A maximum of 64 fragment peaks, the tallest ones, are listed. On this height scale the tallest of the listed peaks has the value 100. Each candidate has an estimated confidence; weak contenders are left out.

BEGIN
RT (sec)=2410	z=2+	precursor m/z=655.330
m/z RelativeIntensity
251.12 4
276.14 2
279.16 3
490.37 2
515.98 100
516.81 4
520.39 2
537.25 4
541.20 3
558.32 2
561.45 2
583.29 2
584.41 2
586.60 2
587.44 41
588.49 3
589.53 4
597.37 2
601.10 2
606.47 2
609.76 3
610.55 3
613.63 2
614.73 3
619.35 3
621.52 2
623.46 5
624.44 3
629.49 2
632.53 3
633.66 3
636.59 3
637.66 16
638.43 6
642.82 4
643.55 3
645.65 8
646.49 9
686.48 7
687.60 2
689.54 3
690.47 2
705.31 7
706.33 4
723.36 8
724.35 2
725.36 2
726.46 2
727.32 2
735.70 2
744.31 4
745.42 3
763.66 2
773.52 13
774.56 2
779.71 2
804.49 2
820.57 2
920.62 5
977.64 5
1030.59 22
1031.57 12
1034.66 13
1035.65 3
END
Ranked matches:
  M[+15.9949]QGGFSVPTTIR, 99%
Modifications: oxidation on M1
Molecular formula: C56H92N16O18S
Calculated monoisotopic mass: 1308.6496 Da
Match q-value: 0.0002
Neutral mass: 1308.645 Da
Order not fixed by the main ion series: M1-Q2, T9-R12
Peak labels: 587.44 = y5 | 1034.66 = y10 | 773.52 = y7 | 646.49 = prec-H2O++ | 723.36 = b7 | 686.48 = y6 | 705.31 = b7-H2O | 977.64 = y9 | 920.62 = y8 | 537.25 = b5 | 588.49 = y5 M+1 | 1035.65 = y10 M+1 | 276.14 = b2 | 820.57 = b8 | 520.39 = b5-NH3 | 774.56 = y7 M+1 | 490.37 = y4 | 724.35 = b7 M+1 | 687.60 = y6 M+1

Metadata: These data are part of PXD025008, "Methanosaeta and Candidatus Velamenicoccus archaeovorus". Conditions of this sample: run type: fraction series; organism: Methanosaeta and Candidatus Velamenicoccus archaeovorus (enrichment culture); material: cells; medium: methanogenic medium with limonene as carbon source; extract: 10 000 S pellet (10kS cells); fraction: gel slice 04. Digestion protease: trypsin. Mass spectrometer: LTQ Orbitrap Velos. Fragmentation method: CID. Fragment tolerance: 0.5 m/z.